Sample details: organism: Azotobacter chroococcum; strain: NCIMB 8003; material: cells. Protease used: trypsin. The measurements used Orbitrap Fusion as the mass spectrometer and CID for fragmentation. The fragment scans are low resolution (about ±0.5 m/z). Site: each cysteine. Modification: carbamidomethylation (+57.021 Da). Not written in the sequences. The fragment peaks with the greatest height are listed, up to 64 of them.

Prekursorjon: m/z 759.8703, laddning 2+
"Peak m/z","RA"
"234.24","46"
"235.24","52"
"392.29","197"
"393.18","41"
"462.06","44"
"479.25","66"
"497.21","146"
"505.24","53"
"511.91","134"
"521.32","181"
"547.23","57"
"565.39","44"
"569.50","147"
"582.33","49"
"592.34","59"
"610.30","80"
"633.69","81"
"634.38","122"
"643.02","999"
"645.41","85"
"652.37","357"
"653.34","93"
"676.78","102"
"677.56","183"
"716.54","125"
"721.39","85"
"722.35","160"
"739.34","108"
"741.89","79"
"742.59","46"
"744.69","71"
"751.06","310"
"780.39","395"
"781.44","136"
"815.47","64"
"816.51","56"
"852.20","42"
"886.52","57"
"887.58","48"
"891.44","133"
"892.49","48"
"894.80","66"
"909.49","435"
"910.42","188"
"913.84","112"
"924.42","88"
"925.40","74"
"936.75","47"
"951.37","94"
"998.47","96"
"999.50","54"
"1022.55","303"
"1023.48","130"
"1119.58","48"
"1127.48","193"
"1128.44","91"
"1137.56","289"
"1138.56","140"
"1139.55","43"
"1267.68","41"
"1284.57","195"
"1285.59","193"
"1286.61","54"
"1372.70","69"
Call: SFFDLEKMESASK (high)
PTMs: none | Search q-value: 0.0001 | Neutral mass: 1517.726 Da
Peak labels:
ion	m/z
y11^2+	643.02
y8	909.49
y7	780.39
y6	652.37
p-18^2+	751.06
y9	1022.55
y10	1137.56
y4	392.29
y11	1284.57
b9	1127.48
y8 isotope	910.42
y5	521.32
y10^2+	569.50
b4	497.21
y10 isotope	1138.56
y7 isotope	781.44
y9^2+	511.91
y8-18	891.44
y9 isotope	1023.48
y12^2+	716.54
b6	739.34
b8	998.47
y6 isotope	653.34
b9 isotope	1128.44
b6-18	721.39
b5	610.30
b12	1372.70
b4-18	479.25
b5-18	592.34
b8 isotope	999.50
b2	235.24
a5	582.33
y10-18	1119.58
y2	234.24
y4 isotope	393.18